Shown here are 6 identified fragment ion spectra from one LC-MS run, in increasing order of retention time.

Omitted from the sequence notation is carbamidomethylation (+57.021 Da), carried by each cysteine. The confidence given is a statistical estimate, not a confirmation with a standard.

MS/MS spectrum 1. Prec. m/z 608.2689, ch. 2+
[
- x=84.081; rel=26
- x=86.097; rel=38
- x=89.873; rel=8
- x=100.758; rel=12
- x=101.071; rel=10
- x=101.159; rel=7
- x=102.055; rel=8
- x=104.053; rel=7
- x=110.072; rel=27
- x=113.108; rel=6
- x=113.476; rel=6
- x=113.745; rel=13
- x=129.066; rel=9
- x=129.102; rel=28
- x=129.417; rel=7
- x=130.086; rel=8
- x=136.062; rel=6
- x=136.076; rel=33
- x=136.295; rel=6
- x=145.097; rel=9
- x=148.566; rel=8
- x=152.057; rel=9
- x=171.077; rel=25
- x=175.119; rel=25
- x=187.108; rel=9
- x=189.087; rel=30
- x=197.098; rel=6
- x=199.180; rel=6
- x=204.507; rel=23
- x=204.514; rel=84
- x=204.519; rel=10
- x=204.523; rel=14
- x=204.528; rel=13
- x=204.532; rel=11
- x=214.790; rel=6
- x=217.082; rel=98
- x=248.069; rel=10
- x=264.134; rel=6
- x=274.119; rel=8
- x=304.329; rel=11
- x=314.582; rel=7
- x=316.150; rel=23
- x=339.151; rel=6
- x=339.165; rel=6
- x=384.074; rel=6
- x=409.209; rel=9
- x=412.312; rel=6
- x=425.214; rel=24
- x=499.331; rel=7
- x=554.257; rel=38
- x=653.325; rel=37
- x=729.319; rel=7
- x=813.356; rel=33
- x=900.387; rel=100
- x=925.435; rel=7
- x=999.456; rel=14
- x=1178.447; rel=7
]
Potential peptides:
  TDVSCVEYSR (high, 99%)
PTMs: only the fixed ones | Elemental formula: C49H78N14O20S
Fragment assignments: y1 = 175.12 | y3 = 425.21 | y4 = 554.26 | y5 = 653.33 | y6 = 813.36 | y7 = 900.39 | y8 = 999.46 | b2 = 217.08 | b3 = 316.15 | a2 = 189.09 | internal VS = 187.11 | internal SC = 248.07 | immonium E = 102.06 | immonium Y = 136.08

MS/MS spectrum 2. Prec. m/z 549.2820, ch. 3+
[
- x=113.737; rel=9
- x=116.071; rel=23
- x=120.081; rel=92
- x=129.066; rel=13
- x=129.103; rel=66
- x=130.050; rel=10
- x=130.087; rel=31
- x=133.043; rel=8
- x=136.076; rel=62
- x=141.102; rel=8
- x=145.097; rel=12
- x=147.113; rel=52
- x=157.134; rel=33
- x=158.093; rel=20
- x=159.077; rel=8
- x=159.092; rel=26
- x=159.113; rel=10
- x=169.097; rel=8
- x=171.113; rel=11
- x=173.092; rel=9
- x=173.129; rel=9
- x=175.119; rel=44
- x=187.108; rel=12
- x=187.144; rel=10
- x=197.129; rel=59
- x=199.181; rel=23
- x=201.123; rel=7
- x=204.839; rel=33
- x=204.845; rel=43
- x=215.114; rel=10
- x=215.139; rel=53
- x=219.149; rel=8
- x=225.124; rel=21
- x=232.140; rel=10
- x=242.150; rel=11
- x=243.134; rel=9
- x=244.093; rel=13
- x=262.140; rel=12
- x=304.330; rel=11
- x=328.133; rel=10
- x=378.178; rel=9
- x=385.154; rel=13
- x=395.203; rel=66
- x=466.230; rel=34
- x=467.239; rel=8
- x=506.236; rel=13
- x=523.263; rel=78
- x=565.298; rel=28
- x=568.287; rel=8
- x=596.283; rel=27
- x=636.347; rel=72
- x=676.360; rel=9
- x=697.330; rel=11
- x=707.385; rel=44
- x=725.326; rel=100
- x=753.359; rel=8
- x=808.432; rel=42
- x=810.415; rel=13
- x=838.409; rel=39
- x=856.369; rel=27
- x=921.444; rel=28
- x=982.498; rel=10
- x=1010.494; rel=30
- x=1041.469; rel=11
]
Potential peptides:
  RFYEELTAIQYGR (high, 99%)
PTMs: none | Elemental formula: C75H112N20O22
Fragment assignments: y1 = 175.12 | y2 = 232.14 | y3 = 395.20 | y4 = 523.26 | y5 = 636.35 | y6 = 707.39 | y7 = 808.43 | b3 = 467.24 | b4 = 596.28 | b5 = 725.33 | b6 = 838.41 | b8 = 1010.49 | y1-17 = 158.09 | y2-17 = 215.11 | y3-17 = 378.18 | y4-17 = 506.24 | b7-18 = 921.44 | a4 = 568.29 | a5 = 697.33 | a6 = 810.42 | a8 = 982.50 | internal TA-28 = 145.10 | internal TA = 173.09 | internal LT-28 = 187.14 | internal LT-18 = 197.13 | internal LT = 215.14 | internal EL-18 = 225.12 | internal IQ = 242.15 | internal EL = 243.13 | immonium F = 120.08 | immonium Y = 136.08

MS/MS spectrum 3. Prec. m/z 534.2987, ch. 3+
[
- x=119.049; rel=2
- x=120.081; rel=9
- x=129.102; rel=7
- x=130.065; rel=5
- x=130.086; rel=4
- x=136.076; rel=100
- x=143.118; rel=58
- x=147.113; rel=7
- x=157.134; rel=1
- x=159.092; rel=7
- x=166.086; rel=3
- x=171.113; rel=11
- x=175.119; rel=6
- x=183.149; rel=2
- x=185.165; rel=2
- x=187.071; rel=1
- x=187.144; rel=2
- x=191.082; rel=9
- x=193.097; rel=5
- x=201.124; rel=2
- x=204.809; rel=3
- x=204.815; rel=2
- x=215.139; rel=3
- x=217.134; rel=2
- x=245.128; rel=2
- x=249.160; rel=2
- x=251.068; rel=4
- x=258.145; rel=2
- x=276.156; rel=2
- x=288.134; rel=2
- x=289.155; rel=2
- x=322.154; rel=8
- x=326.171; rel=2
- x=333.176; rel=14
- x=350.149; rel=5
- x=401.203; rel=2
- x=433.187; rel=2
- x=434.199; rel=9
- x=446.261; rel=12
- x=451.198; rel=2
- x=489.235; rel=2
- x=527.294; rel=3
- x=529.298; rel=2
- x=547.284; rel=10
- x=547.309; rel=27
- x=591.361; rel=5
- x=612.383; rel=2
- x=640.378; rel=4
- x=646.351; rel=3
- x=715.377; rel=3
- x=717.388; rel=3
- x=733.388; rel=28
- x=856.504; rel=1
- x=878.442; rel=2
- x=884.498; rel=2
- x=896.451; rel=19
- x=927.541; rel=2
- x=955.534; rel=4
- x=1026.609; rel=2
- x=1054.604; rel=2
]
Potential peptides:
  IREQLPFAVIGSDR (fairly high, 90%)
PTMs: none | Elemental formula: C71H117N21O21
Fragment assignments: y1 = 175.12 | y4 = 434.20 | y5 = 547.28 | y6 = 646.35 | y7 = 717.39 | b4 = 527.29 | b5 = 640.38 | b7 = 884.50 | b8 = 955.53 | b9 = 1054.60 | a5 = 612.38 | a7 = 856.50 | a8 = 927.54 | a9 = 1026.61 | immonium F = 120.08
Apparently also in the isolation window: GLYWTLGEK, charge 2, m/z 533.78; its peaks: y1 = 147.11 | b2 = 171.11 | y2 = 276.16 | y3 = 333.18 | y4 = 446.26 | y5 = 547.31 | y6 = 733.39 | y7 = 896.45

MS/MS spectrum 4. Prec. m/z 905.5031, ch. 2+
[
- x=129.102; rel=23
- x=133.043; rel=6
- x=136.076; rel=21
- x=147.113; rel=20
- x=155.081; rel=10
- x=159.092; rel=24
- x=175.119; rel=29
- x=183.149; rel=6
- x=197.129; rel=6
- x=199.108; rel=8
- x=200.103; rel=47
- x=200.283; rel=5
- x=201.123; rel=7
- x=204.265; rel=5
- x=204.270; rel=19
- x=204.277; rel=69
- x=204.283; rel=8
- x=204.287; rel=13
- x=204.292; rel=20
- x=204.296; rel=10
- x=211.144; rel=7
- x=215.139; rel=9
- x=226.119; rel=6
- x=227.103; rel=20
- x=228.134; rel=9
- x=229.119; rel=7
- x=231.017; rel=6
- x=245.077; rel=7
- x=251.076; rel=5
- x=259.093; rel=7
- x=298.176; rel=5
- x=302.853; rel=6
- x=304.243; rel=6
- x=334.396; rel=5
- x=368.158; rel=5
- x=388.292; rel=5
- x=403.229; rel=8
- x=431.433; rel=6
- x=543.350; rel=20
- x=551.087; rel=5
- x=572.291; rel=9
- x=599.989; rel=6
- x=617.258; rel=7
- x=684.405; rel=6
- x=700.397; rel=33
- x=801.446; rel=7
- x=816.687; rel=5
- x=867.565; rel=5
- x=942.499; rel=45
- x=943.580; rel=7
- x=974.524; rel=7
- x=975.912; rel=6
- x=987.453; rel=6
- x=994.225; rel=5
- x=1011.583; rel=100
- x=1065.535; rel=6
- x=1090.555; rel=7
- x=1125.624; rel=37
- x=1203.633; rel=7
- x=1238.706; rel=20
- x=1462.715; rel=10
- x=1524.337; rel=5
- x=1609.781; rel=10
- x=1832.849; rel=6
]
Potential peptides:
  LTVEELNPLTPEVISR (fairly high, 90%)
PTMs: none | Elemental formula: C80H136N20O27
Fragment assignments: y1 = 175.12 | y6 = 700.40 | y7 = 801.45 | y9 = 1011.58 | y10 = 1125.62 | y11 = 1238.71 | b2 = 215.14 | b5 = 572.29 | b2-18 = 197.13

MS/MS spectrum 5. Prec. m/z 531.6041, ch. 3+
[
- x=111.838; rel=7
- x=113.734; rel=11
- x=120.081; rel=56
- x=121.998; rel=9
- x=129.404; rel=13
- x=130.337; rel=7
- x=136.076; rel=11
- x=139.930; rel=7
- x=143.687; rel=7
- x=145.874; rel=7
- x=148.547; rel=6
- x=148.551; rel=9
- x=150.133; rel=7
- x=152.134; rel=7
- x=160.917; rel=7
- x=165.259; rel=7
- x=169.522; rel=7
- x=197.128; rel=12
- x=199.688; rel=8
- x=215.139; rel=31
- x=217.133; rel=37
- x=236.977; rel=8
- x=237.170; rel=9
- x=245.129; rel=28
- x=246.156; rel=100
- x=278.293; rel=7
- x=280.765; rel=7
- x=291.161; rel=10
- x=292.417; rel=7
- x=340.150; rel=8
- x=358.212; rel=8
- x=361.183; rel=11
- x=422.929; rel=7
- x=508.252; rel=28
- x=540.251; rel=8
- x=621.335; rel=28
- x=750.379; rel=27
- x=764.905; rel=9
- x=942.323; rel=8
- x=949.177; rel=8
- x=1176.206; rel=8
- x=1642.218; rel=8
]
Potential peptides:
  ELDPFLQELFDAR (fairly high, 90%)
PTMs: none | Elemental formula: C73H109N17O23
Fragment assignments: y2 = 246.16 | y3 = 361.18 | y4 = 508.25 | y5 = 621.34 | y6 = 750.38 | b3-18 = 340.15 | a2 = 215.14 | internal PF-28 = 217.13 | internal PF = 245.13 | internal PFL = 358.21 | immonium F = 120.08

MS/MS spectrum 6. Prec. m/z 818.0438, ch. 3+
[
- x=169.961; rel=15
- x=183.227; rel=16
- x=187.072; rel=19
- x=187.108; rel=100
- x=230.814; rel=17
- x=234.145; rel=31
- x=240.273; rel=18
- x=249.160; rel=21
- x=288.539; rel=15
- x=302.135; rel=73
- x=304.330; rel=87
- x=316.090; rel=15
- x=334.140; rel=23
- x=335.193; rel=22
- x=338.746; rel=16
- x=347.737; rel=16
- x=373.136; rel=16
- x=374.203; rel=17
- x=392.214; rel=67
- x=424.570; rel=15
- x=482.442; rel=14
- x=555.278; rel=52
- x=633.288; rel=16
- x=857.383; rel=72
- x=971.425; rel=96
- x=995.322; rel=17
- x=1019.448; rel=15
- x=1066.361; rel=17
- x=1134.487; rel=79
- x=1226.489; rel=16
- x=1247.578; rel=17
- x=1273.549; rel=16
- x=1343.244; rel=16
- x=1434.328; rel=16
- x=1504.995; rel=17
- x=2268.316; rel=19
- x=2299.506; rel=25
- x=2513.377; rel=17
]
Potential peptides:
  SVDAGEFIEWAIYNGNMYGTSK (fairly high, 90%)
PTMs: none | Elemental formula: C110H158N26O36S
Fragment assignments: y2 = 234.15 | y3 = 335.19 | y4 = 392.21 | y5 = 555.28 | y8 = 857.38 | y9 = 971.43 | y10 = 1134.49 | y11 = 1247.58 | b2 = 187.11 | b3 = 302.14 | y4-18 = 374.20 | internal DA = 187.07 | internal GEF = 334.14 | internal DAGE = 373.14

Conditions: Enzyme used for proteolysis: trypsin. Mass spectrometer used: Q Exactive.